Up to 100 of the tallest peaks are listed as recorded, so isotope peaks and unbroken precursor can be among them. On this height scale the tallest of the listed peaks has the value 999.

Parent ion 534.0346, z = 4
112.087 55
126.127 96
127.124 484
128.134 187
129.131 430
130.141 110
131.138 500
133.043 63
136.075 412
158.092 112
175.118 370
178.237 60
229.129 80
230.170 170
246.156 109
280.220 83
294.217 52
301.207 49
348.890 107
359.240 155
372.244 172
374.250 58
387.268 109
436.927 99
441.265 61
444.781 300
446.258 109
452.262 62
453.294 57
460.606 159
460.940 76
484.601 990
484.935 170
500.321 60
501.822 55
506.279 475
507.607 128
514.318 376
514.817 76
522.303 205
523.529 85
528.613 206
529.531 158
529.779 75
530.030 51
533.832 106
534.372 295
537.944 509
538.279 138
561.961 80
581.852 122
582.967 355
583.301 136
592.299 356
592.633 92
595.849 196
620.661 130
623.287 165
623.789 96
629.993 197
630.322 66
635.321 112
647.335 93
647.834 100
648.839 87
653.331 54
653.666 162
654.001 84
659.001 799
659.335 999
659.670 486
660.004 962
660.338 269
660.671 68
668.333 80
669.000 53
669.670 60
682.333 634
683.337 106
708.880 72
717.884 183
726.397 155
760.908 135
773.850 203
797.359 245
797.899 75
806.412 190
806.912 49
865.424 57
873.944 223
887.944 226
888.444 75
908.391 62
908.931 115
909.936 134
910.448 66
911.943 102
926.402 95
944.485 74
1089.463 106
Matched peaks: 112.087 is imm(R-17), 126.127 is tag reporter, 127.124 is tag reporter, 128.134 is tag reporter, 129.131 is tag reporter, 130.141 is tag reporter, 131.138 is tag reporter, 133.043 is imm(C(cam)), 136.075 is imm(Y), 158.092 is y1-17, 175.118 is y1, 229.129 is y2-17, 230.170 is tag ion, 246.156 is y2, 294.217 is b1^2, 348.890 is b5^3, 359.240 is y3, 387.268 is b3^2, 444.781 is b4^2, 446.258 is b7^3, 484.601 is b8^3, 484.935 is b8^3 13C, 514.318 is b5-17^2, 514.817 is b5-17^2 13C, 522.303 is y4, 529.531 is prec-18^4, 529.779 is prec-17^4, 530.030 is prec-17^4 13C, 537.944 is b9^3, 538.279 is b9^3 13C, 592.299 is b10^3, 592.633 is b10^3 13C, 595.849 is b6-17^2, 623.287 is y9^2, 623.789 is y9^2 13C, 629.993 is b11^3, 630.322 is b11^3 13C, 653.666 is b12^3, 654.001 is b12^3 13C, 682.333 is y5, 683.337 is y5 13C, 717.884 is b8-17^2, 726.397 is b8^2, 773.850 is y12^2, 797.359 is y6, 797.899 is b9-17^2, 806.412 is b9^2, 806.912 is b9^2 13C, 887.944 is b10^2, 888.444 is b10^2 13C, 908.391 is y7-18, 926.402 is y7, 944.485 is b11^2, 1089.463 is y8
Shortlist:
* (+229.16)-K(+229.16)SVDRYEDC(+57.02)YLAR: 99%
Calculated monoisotopic mass: 2132.1090 Da; Precursor mass error: +0.1 ppm; Bond coverage: 11 of 12; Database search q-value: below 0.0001; Source protein: Serotransferrin (TF, A0ABI7XZV6); Location: 257-269; Taxon: Felis catus; Neutral mass: 2132.109 Da; Order taken from the database: S2-V3

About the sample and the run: Origin (species): Felis catus. The peptides result from digestion with trypsin. Recorded on Orbitrap Fusion Lumos.